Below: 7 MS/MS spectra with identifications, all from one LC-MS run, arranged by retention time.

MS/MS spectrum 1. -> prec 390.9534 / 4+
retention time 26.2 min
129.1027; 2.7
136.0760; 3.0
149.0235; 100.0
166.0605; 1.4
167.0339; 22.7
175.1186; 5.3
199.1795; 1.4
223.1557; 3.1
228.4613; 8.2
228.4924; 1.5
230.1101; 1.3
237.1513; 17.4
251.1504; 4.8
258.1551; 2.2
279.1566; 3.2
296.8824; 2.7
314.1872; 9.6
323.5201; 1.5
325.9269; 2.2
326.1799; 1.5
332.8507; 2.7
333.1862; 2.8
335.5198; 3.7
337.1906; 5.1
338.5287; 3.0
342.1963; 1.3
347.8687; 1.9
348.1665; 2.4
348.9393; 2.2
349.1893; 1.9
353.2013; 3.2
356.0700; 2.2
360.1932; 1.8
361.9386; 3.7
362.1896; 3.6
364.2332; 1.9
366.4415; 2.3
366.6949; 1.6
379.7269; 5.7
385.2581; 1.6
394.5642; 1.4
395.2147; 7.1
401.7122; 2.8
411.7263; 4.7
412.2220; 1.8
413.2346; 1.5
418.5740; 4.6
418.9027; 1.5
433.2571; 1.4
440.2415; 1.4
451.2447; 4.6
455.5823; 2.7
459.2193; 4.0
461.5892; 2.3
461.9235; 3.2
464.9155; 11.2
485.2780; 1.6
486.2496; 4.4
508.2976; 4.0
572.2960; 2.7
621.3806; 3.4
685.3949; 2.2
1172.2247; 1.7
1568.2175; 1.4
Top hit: NEM[+15.9949]LRVEAEARAR, probability 0.90
Identified fragments:
175.1186	y1
237.1513	y4++
337.1906	y6++
401.7122	y7++
451.2447	y8++
353.2013	y9+++

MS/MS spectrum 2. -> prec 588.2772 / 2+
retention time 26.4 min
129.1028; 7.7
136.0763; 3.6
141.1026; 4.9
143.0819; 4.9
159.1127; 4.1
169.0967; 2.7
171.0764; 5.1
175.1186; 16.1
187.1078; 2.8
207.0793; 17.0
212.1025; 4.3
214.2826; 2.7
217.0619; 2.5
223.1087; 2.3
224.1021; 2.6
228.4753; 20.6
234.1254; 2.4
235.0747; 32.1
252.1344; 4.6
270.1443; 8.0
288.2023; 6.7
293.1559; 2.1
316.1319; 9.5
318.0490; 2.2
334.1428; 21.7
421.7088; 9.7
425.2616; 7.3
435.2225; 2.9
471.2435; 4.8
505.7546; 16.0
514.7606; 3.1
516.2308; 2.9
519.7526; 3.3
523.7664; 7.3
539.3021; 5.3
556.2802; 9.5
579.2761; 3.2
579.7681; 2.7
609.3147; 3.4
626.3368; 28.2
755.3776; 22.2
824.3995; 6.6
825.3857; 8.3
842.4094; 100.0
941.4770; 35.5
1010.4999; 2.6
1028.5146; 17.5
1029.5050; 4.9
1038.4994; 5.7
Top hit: M[+15.9949]SPAAAAAGAGER, probability 0.90
Identified fragments:
175.1186	y1
941.4770	y11
471.2435	y11++
1028.5146	y12
514.7606	y12++
235.0747	b2
755.3776	y9-H2O
1010.4999	y12-H2O
505.7546	y12-H2O++
171.0764	b2-CH4SO
217.0619	b2-H2O
207.0793	a2
556.2802	parent-CH4SO++
579.2761	parent-H2O++
579.7681	parent-NH3++

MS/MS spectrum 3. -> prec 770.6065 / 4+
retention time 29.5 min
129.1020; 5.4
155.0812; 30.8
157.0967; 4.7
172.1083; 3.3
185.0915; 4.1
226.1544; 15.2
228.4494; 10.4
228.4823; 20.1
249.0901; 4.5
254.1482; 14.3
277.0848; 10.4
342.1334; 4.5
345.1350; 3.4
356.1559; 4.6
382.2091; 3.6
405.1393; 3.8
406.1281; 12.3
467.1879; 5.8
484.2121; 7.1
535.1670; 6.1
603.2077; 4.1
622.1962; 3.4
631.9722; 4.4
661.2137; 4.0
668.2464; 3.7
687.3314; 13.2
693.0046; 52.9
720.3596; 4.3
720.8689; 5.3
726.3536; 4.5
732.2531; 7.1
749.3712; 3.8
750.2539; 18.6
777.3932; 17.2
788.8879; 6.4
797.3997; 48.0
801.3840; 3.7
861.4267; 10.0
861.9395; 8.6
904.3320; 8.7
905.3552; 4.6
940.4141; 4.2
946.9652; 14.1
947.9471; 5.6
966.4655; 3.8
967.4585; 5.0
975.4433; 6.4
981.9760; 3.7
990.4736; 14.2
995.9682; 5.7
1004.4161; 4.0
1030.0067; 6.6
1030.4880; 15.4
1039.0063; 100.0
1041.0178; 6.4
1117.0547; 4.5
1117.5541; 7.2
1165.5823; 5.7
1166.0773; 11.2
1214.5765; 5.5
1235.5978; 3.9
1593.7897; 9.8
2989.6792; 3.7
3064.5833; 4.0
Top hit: M[+15.9949]EEESGAPGVPSGNGAPGPKGEGERPAQNEK, probability 0.90
Identified fragments:
1214.5765	y11
720.3596	y13++
1593.7897	y15
797.3997	y15++
861.4267	y17++
946.9652	y19++
990.4736	y20++
1039.0063	y21++
693.0046	y21+++
1117.0547	y23++
1165.5823	y24++
777.3932	y24+++
277.0848	b2
406.1281	b3
535.1670	b4
622.1962	b5
750.2539	b7
904.3320	b9
129.1020	y1-H2O
788.8879	y15-NH3++
981.9760	y20-NH3++
1030.0067	y21-H2O++
1030.4880	y21-NH3++
661.2137	b6-H2O
732.2531	b7-H2O
249.0901	a2
155.0812	internal PG
157.0967	internal GV
185.0915	internal PS
226.1544	internal PK
254.1482	internal PGV
356.1559	internal PSGN
484.2121	internal PSGNGA
1117.5541	y23++ isotope
1166.0773	y24++ isotope

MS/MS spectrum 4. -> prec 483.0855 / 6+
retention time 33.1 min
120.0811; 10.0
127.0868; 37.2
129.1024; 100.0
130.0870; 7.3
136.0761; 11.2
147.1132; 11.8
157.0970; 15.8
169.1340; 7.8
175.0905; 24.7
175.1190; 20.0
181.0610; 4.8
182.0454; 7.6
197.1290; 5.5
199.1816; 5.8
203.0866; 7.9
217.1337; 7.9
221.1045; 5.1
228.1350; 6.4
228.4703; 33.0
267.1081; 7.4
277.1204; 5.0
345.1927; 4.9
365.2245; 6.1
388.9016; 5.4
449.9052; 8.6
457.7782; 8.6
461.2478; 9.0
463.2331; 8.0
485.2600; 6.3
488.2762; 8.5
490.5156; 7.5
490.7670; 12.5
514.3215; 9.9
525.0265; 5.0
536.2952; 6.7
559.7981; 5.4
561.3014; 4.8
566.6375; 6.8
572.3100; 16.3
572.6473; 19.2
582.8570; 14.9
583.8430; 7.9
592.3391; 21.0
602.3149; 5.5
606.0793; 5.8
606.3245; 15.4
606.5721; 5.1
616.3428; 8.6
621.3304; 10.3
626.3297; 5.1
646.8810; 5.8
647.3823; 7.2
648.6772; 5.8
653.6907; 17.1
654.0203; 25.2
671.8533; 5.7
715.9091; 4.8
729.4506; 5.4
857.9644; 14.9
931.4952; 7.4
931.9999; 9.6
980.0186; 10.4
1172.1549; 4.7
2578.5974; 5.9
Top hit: GVAMNPVEHPFGGGNHQHIGKPSTIRR, probability 0.90
Identified fragments:
175.1190	y1
729.4506	y6
365.2245	y6++
457.7782	y8++
514.3215	y9++
582.8570	y10++
388.9016	y10+++
646.8810	y11++
857.9644	y16++
572.3100	y16+++
931.4952	y17++
621.3304	y17+++
980.0186	y18++
653.6907	y18+++
157.0970	b2
228.1350	b3
129.1024	a2
463.2331	internal PVEH
120.0811	imm(F)
572.6473	y16+++ isotope
647.3823	y11++ isotope
654.0203	y18+++ isotope
931.9999	y17++ isotope

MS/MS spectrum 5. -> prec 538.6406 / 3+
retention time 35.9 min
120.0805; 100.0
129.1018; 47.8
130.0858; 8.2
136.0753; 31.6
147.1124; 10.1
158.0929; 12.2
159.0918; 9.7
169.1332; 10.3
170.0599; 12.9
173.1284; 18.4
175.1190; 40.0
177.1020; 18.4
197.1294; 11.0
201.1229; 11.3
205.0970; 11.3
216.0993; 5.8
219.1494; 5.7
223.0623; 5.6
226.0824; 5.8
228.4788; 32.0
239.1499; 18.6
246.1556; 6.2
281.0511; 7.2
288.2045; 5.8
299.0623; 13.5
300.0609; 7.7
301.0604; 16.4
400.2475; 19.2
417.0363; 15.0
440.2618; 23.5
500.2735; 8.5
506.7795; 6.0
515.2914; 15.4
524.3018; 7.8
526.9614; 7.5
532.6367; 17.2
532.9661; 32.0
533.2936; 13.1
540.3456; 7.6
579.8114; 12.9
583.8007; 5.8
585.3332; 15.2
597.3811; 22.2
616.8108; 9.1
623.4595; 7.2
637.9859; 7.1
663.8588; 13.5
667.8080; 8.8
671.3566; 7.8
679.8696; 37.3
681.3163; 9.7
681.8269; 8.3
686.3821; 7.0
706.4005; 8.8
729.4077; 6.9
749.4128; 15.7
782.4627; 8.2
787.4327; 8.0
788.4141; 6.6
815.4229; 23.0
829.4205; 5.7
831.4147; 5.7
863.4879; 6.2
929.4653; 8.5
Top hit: VRSLETENAGLRLR, probability 0.99
Identified fragments:
175.1190	y1
288.2045	y2
400.2475	y7++
515.2914	y9++
579.8114	y10++
679.8696	y12++
585.3332	b5
686.3821	b6
815.4229	b7
929.4653	b8
663.8588	b12++
158.0929	y1-NH3
597.3811	y5-NH3
782.4627	y7-NH3
506.7795	y9-NH3++
671.3566	y12-NH3++
749.4128	y13-NH3++
239.1499	b2-NH3
120.0805	b2-NH3++
787.4327	a7
532.6367	parent-H2O+++
532.9661	parent-NH3+++
173.1284	internal SL-CO
201.1229	internal SL

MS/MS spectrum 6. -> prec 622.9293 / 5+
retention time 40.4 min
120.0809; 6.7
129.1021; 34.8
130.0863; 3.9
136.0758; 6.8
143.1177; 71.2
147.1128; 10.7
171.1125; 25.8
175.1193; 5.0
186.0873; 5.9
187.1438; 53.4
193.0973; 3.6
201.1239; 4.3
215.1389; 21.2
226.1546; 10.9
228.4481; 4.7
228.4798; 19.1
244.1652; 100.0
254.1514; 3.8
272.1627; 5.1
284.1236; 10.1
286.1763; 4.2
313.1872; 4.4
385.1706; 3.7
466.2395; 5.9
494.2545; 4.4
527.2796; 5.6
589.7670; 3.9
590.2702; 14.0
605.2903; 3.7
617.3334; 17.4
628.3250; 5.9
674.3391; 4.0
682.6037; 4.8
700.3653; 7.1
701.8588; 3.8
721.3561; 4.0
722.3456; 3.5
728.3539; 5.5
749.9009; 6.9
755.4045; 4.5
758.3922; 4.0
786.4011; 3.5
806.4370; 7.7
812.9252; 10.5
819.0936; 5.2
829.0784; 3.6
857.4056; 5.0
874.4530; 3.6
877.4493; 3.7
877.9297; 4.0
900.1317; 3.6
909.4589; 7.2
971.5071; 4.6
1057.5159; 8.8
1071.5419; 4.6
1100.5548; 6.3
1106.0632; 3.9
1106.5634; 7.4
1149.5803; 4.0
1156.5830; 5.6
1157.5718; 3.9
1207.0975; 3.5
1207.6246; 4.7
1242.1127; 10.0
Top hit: AVTIANSPSKPSEKDSVVSLESQKTPADPK, probability 0.90
Identified fragments:
147.1128	y1
244.1652	y2
527.2796	y5
628.3250	y6
971.5071	y9
1100.5548	y10
700.3653	y13++
749.9009	y14++
1071.5419	y20++
786.4011	y22+++
909.4589	y26+++
171.1125	b2
272.1627	b3
129.1021	y1-H2O
130.0863	y1-NH3
226.1546	y2-H2O
254.1514	b3-H2O
143.1177	a2
186.0873	internal AN
187.1438	internal TI-CO
201.1239	internal VT
215.1389	internal TI
284.1236	internal PAD
286.1763	internal TIA
313.1872	internal PSK
385.1706	internal TPAD

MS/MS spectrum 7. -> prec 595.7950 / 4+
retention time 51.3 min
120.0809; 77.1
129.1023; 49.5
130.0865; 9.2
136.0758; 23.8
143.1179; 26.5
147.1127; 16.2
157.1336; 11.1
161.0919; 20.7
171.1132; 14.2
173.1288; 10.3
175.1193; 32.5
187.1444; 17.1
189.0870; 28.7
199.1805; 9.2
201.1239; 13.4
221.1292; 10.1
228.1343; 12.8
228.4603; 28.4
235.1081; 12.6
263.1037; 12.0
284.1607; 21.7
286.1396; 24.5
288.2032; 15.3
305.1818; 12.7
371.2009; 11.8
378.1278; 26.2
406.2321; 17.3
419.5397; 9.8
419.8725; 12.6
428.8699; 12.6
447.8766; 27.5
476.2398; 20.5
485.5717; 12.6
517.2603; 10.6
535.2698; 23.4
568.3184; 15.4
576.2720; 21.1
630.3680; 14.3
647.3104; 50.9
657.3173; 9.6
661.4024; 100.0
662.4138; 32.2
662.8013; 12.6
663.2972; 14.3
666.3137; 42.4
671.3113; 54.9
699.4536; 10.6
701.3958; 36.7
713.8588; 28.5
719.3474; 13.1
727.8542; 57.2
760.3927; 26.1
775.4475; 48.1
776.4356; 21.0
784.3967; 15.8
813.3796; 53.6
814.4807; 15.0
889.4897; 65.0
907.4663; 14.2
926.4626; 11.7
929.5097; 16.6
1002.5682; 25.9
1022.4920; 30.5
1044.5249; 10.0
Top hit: KEEGEAFAREHGLIFMETSAK, probability 0.90
Identified fragments:
147.1127	y1
305.1818	y3
406.2321	y4
535.2698	y5
666.3137	y6
813.3796	y7
926.4626	y8
428.8699	b11+++
671.3113	b12++
447.8766	b12+++
727.8542	b13++
485.5717	b13+++
784.3967	b14++
129.1023	y1-H2O
130.0865	y1-NH3
201.1239	y2-NH3
517.2603	y5-H2O
662.8013	b12-NH3++
719.3474	b13-NH3++
120.0809	imm(F)
663.2972	b12-NH3++ isotope
Likely co-fragmented peptide: TSLNNPYIIR, charge 2, m/z 595.83; its peaks: y1 175.1193, b2 189.0870, y2 288.2032, y5 661.4024, y6 775.4475, y7 889.4897, y8 1002.5682

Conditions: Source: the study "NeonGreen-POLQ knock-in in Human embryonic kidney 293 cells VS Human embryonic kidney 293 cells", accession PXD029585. The sample was sourced from Homo sapiens. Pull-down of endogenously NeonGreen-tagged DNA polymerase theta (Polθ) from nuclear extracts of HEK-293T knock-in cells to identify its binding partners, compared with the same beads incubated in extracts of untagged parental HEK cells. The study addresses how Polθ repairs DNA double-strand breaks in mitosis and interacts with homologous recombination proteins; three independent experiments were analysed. Sample conditions: strain: HEK-293T; material: nuclear extract; extract: mNeonGreen-Trap immunoprecipitation. Proteins were subjected to digestion with trypsin. Precursors were fragmented using HCD; instrument: Orbitrap Exploris 480.